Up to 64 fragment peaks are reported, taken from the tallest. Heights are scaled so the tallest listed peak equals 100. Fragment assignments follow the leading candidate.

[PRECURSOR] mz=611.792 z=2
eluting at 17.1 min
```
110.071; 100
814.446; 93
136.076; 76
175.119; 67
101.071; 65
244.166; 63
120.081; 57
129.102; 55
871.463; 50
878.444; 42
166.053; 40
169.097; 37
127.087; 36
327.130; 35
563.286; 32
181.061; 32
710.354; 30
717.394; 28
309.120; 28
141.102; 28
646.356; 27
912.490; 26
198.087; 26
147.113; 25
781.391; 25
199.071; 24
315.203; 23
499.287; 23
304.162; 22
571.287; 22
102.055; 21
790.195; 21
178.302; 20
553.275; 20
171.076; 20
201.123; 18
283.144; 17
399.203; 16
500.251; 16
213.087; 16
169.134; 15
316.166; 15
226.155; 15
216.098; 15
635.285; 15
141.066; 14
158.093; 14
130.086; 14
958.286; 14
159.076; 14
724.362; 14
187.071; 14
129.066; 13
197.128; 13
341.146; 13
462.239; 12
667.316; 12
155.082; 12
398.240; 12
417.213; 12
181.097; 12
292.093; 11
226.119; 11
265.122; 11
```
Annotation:
101.071,imm(Q)
102.055,a1
120.081,imm(F)
129.102,y1-H2O
130.086,y1-NH3
147.113,y1
199.071,b2-H2O
226.155,y2-H2O
244.166,y2
315.203,y3
316.166,int PAF
327.130,b3-H2O
398.240,y4-CH4SO
417.213,int PAFT
462.239,y4
499.287,y5-CH4SO
563.286,y5
635.285,int PAFTM[Oxidation]A
646.356,y6-CH4SO
710.354,y6
717.394,y7-CH4SO
781.391,y7
814.446,y8-CH4SO
878.444,y8
Hits: {"ESQPAFTM[Oxidation]APK": 0.99}
Modified residues: oxidation on M8; Theoretical neutral mass: 1221.5700 Da; Explained intensity: 44%; Backbone bonds with an ion: 8 of 10; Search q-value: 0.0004; From protein: Outer dense fiber protein 3 (O3P69_017967, A0AAW0TJN6); Location: 342-352; Measured neutral mass: 1221.569 Da; Residues the ladder does not order: E1-Q3

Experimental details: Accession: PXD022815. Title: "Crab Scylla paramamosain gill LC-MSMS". Organism: Scylla paramamosain. The proteins were cleaved with trypsin. Instrument: Orbitrap Fusion Lumos; fragmentation: HCD.